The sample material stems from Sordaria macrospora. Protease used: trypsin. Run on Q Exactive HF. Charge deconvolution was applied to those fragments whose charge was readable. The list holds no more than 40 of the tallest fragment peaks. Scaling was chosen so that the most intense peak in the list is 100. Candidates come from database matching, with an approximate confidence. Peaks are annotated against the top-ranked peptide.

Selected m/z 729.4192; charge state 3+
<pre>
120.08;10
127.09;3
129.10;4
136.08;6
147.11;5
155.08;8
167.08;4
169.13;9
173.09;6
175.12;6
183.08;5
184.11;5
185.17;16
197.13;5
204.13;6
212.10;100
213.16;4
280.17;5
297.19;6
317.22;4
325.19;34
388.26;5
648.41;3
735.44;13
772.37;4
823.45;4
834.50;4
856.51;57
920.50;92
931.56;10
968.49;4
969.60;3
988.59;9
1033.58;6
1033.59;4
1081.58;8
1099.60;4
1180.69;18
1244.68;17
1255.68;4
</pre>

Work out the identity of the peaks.
m/z 120.08: imm(F)
m/z 129.10: y1-H2O
m/z 147.11: y1
m/z 173.09: a2
m/z 183.08: b2-H2O
m/z 204.13: y2
m/z 317.22: y3
m/z 388.26: y4
m/z 648.41: y6
m/z 735.44: y7
m/z 772.37: b7-H2O
m/z 834.50: y8
m/z 931.56: y9
m/z 968.49: b9-H2O
m/z 988.59: y10
m/z 1081.58: b10-H2O
m/z 1099.60: b10
m/z 1255.68: b12

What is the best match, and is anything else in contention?
EAGFQTRPVLVGPVSFLALGK - 99%

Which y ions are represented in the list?
y1, y2, y3, y4, y6, y7, y8, y9 and y10.

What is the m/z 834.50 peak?
The peak at m/z 834.50 is the ion y8, which here means the last 8 residues (VSFLALGK), charge 1+.

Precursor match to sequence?
A theoretical m/z of 729.4159 puts the error at +4.5 ppm.

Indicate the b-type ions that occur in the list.
b10 and b12.